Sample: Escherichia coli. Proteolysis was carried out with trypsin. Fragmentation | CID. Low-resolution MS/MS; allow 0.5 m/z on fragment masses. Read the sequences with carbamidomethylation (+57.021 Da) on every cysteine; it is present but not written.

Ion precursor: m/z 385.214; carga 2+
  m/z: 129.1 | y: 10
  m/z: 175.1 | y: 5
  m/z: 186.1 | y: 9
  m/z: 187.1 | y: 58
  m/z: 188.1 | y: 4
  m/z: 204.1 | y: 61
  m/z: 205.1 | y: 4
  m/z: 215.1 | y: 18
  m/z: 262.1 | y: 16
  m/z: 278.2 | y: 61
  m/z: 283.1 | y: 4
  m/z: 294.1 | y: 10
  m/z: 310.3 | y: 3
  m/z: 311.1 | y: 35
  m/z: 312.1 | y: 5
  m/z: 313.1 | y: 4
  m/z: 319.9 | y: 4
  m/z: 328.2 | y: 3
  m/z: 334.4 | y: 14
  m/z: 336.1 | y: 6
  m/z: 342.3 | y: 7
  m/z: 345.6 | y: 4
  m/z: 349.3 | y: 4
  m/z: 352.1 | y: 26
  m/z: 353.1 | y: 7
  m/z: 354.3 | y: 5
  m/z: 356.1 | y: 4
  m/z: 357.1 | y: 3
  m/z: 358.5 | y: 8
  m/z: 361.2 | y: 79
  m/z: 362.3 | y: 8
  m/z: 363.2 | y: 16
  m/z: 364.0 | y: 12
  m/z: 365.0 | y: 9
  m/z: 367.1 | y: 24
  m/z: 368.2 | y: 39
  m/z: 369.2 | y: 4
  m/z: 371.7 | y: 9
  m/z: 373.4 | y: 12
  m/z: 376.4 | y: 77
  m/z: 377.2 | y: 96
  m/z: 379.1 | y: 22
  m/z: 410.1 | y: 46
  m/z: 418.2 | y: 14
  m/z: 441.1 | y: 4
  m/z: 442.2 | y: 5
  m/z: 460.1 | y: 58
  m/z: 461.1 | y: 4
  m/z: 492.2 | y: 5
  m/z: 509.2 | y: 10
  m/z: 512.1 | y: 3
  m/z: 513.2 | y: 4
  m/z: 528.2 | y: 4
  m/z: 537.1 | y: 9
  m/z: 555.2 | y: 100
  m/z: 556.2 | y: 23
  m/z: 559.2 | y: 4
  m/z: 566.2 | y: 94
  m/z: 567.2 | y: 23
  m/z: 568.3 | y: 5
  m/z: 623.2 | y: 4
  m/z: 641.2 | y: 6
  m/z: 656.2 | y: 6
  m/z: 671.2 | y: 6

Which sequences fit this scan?
TIHVDGK
Probability: 0.95

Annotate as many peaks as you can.
129.1 (y1-H2O) | 186.1 (y2-H2O) | 187.1 (a2) | 204.1 (y2) | 215.1 (b2) | 278.2 (y5 2+) | 352.1 (b3) | 353.1 (b3 isotope) | 376.4 (prec-H2O 2+) | 377.2 (prec-NH3 2+) | 418.2 (y4) | 555.2 (y5) | 556.2 (y5 isotope) | 566.2 (b5) | 567.2 (b5 isotope) | 623.2 (b6)

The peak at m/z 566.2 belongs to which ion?
Identity of m/z 566.2: b5 - the first 5 residues (TIHVD), charge 1+.